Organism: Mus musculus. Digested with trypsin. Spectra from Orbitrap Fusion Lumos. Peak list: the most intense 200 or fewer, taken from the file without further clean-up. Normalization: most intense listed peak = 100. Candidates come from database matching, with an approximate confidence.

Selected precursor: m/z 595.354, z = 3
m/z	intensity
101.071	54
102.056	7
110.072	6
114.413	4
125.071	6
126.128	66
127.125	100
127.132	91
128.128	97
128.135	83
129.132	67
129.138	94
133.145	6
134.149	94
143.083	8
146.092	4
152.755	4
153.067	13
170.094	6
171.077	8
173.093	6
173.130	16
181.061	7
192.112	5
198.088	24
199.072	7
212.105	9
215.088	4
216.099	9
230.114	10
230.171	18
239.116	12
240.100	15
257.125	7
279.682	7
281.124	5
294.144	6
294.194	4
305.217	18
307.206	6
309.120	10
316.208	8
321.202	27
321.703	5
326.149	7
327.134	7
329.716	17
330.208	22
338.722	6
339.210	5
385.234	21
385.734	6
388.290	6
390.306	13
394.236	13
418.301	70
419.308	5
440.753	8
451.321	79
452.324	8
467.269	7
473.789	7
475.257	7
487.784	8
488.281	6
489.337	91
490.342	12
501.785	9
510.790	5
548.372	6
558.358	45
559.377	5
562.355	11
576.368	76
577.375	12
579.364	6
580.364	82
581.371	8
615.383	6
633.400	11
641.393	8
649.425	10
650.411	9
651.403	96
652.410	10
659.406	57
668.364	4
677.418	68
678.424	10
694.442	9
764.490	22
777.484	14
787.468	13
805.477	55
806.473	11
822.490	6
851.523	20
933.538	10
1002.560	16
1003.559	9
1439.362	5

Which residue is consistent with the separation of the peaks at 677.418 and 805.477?
Delta = 128.059; match: glutamine (Q) (residue mass 128.059).

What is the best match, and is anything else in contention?
(+304.21)-LASTQQSLAEK(+304.21)
Est. probability: 99%

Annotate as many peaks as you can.
reporter (127.125) | reporter (128.128) | y3+ (651.403) | reporter (129.138) | reporter (134.149) | reporter (127.132) | b2+ (489.337) | reporter (128.135) | y2+ (580.364) | y1+ (451.321) | b3+ (576.368) | b1+ (418.301) | b4+ (677.418) | reporter (129.132) | reporter (126.128) | b4-H2O+ (659.406) | b5+ (805.477) | Q immonium (101.071) | b3-H2O+ (558.358) | int(QS-H2O) (198.088) | y4+ (764.490) | y5+ (851.523) | cleaved tag (305.217) | b7-H2O+ (1002.560) | a5+ (777.484) | a1+ (390.306) | b5-H2O+ (787.468) | b3+ M+1 (577.375) | b2+ M+1 (490.342) | y2-H2O+ (562.355) | b6+ (933.538) | int(TQ) (230.114) | y3+ M+1 (652.410) | b4+ M+1 (678.424) | a4+ (649.425) | int(QS) (216.099) | b7-H2O+ M+1 (1003.559) | int(TQ-H2O) (212.105) | y2+ M+1 (581.371) | y1+ M+1 (452.324) | E immonium (102.056) | int(QQ) (257.125) | reporter (133.145) | a3+ (548.372) | b1+ M+1 (419.308)

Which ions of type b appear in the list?
b1, b2, b3, b4, b5 and b6.